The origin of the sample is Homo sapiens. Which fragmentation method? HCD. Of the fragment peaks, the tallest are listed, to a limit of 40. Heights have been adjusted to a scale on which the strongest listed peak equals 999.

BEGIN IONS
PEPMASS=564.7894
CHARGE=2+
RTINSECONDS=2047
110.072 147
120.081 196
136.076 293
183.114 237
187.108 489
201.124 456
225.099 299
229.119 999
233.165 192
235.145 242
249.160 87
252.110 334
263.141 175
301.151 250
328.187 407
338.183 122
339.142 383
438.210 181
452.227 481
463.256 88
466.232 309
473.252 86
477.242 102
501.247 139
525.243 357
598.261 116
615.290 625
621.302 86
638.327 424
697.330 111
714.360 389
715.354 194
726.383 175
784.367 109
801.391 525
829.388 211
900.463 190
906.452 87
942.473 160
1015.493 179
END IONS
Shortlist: {"LDVYLSHNPA": "firm"}
Chemical formula: C51H77N13O16
Precursor mass error: +2.8 ppm
Explained intensity: 71%
Marked peaks:
110.07  imm H
136.08  imm Y
187.11  y2
201.12  a2
225.10  int. SH
229.12  b2
235.15  int. VY-CO
252.11  int. HN
263.14  int. VY
301.15  y3
328.19  b3
338.18  int. LSH
339.14  int. SHN
438.21  y4
452.23  int. LSHN
463.26  int. VYLS
501.25  int. YLSH
525.24  y5
621.30  y6-NH3
638.33  y6
784.37  y7-NH3
801.39  y7
900.46  y8
942.47  b8
1015.49  y9